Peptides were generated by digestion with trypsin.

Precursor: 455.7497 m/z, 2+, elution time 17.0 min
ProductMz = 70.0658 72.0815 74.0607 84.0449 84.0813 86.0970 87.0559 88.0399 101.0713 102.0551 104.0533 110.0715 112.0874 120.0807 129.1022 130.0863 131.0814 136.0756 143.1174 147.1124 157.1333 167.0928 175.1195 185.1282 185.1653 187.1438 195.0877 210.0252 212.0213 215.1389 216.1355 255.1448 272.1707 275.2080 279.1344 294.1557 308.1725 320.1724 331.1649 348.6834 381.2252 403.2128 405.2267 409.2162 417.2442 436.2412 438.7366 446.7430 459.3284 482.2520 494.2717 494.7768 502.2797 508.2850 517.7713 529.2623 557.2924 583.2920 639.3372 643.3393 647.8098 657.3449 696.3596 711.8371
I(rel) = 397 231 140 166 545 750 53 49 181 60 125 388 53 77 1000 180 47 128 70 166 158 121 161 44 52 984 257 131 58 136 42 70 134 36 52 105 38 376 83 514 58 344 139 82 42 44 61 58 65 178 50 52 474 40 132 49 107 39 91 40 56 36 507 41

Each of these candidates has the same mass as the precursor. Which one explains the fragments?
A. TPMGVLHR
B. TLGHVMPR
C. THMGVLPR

B
A count of matched b and y ions gives 2 for A, 12 for B and 5 for C.

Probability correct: 0.99
Peak labels:
175.1195,y1
272.1707,y2
403.2128,y3
502.2797,y4
696.3596,y6
348.6834,y6 2+
405.2267,y7 2+
215.1389,b2
409.2162,b4
508.2850,b5
639.3372,b6
320.1724,b6 2+
255.1448,y2-NH3
74.0607,a1
187.1438,a2
381.2252,a4
446.7430,p-H2O 2+
167.0928,int(GH-CO)
195.0877,int(GH)
294.1557,int(GHV)
308.1725,int(LGH)
70.0658,Imm-P
72.0815,Imm-V
86.0970,Imm-L/I
104.0533,Imm-M
110.0715,Imm-H
112.0874,Imm-R-NH3